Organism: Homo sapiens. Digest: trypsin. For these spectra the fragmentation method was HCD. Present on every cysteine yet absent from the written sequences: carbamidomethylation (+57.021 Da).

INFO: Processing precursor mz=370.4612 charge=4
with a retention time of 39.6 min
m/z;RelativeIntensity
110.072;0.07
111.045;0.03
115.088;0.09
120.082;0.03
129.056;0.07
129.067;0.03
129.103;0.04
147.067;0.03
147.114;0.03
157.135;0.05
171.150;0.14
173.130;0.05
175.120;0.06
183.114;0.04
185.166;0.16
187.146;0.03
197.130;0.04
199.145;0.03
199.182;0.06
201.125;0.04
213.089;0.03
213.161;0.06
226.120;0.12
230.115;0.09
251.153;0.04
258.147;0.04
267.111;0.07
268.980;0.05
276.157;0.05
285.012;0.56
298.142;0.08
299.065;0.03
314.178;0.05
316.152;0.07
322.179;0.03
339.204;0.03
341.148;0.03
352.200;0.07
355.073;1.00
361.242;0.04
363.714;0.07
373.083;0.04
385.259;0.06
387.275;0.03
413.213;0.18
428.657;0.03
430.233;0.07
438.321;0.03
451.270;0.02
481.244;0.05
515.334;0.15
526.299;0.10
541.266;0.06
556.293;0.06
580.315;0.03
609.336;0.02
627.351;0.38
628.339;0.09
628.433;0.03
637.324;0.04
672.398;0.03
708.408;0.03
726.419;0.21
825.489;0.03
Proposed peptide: VTDPQLVVTLHEK, probability 99%
Mods: none
Monoisotopic mass: 1477.8140 Da
Precursor error: +1.1 ppm
Organism: Homo sapiens
Peak labels: {"H immonium": 110.07, "y1-18": 129.10, "y1": 147.11, "a2": 173.13, "b2-18": 183.11, "b2": 201.13, "y2-18": 258.15, "y2": 276.16, "b3-18": 298.14, "y5^2": 314.18, "b3": 316.15, "internal-PQL": 339.20, "internal-DPQ": 341.15, "internal-TLH": 352.20, "y6^2": 363.71, "y3": 413.21, "internal-VTLH": 451.27, "internal-TLHE": 481.24, "y4": 526.30, "b5": 541.27, "y5-18": 609.34, "y5": 627.35, "b6-17": 637.32, "y6-18": 708.41, "y6": 726.42, "y7": 825.49}